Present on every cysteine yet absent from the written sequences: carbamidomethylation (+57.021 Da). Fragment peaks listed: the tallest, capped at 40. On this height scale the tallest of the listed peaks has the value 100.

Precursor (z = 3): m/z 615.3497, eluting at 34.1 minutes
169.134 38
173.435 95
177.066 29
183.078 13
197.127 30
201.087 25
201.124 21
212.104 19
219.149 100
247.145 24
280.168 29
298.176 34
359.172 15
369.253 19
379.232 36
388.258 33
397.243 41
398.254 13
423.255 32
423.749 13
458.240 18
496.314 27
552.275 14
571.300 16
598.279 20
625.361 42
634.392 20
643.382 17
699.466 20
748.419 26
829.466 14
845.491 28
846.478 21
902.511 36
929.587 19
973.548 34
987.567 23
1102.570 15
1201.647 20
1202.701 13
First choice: FVPVTVVEAGPNFVLQK, 99%
Mods: none
Elemental formula: C88H138N20O23
Explained intensity: 50%
Measured neutral mass: 1843.027 Da
Order not fixed by the main ion series: F1-V2, P3-V6, V7-E8, P11-N12, F13-V14, L15-K17
Annotation: a2 = 219.149; b2 = 247.145; internal PVT-H2O = 280.168; internal PVT = 298.176; internal PNF = 359.172; y3 = 388.258; internal VPVT = 397.243; y7²⁺ = 423.255; internal PNFV = 458.240; internal PVTVV = 496.314; b6-H2O = 625.361; y5 = 634.392; b6 = 643.382; y7 = 845.491; y8 = 902.511; y9 = 973.548; y11 = 1201.647

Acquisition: Sample species: Fusobacterium nucleatum subsp. nucleatum ATCC 23726. Experimental condition: strain: ATCC 23726. Protease for the digest: trypsin. Measured on Orbitrap Fusion (HCD).